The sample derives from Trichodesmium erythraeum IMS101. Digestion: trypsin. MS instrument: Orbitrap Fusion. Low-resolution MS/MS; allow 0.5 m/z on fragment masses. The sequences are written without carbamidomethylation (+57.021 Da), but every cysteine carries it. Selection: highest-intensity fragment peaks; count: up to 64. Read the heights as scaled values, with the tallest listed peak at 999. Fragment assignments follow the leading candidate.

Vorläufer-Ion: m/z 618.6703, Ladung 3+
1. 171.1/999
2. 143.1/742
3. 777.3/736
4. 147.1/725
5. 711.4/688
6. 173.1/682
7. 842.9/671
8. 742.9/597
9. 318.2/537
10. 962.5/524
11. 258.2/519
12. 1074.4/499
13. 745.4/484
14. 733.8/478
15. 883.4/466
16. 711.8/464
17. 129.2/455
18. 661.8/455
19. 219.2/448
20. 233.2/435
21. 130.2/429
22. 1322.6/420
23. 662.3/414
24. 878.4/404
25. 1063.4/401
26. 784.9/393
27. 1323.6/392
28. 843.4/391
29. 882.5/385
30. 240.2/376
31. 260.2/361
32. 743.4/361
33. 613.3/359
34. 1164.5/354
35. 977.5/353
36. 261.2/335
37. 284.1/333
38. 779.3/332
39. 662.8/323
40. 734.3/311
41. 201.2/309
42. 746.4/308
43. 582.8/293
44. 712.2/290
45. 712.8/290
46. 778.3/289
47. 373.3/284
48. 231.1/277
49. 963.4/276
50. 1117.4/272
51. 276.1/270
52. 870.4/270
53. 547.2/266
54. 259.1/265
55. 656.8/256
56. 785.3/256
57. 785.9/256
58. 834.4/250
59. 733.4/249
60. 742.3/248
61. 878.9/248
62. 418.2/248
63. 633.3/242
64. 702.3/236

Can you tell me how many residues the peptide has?
Number of residues: 17.

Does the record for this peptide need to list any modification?
The answer is no.

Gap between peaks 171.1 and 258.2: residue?
The match is serine (S): gap 87.1, residue mass 87.0.

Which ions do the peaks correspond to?
y1-H2O = 129.2, a2 = 143.1, y1 = 147.1, b2 = 171.1, b3 = 258.2, y2 = 260.2, y3 = 373.3, a7 = 702.3, y13++ = 742.9, y7 = 745.4, y15++ = 842.9, y16++ = 878.4, y8 = 882.5

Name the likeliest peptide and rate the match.
VASIEETNKHSVADLLK - high, 99%

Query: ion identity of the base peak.
For m/z 171.1, the assignment is b2: the first 2 residues (VA), charge 1+.

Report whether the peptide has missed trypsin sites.
No cut occurred after K9, so the count is 1.

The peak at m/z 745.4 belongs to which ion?
The ion y7 gives the peak at m/z 745.4; it corresponds to the last 7 residues (SVADLLK), charge 1+.